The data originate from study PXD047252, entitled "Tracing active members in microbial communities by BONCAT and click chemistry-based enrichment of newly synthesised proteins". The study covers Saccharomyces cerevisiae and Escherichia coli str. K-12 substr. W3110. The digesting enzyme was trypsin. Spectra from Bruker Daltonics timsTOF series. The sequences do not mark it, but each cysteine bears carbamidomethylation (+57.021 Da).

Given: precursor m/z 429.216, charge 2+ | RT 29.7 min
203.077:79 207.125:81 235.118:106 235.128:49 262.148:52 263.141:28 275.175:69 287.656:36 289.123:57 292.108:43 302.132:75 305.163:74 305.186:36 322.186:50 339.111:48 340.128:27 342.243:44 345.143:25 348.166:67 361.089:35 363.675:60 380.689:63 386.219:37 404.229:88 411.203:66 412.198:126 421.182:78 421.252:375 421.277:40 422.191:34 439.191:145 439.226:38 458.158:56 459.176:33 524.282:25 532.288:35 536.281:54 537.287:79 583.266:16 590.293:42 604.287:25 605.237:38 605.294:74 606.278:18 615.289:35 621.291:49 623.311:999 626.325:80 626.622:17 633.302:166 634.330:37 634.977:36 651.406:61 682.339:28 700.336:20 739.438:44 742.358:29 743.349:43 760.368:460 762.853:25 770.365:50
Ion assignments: y2 +FR (322.186), y3 +V (421.252), y4 +D (536.281), y5 +S (623.311), y6 +H (760.368), y6++ (380.689), b2 +PH (235.118), y2-NH3 (305.163), y3-NH3 (404.229), y6-H2O (742.358), y6-NH3 (743.349), a2 (207.125), int. SDV (302.132), int. HSDV (439.191)
What it could be:
  PHSDVFR [98%]
Elemental formula: C38H56N12O11; Theoretical neutral mass: 856.4192 Da; Backbone bonds with an ion: 5 of 6; Source protein: Aconitate hydratase B (acnB, P36683); Residues: 364-370; Species: Escherichia coli; Termini: one end was not made by the enzyme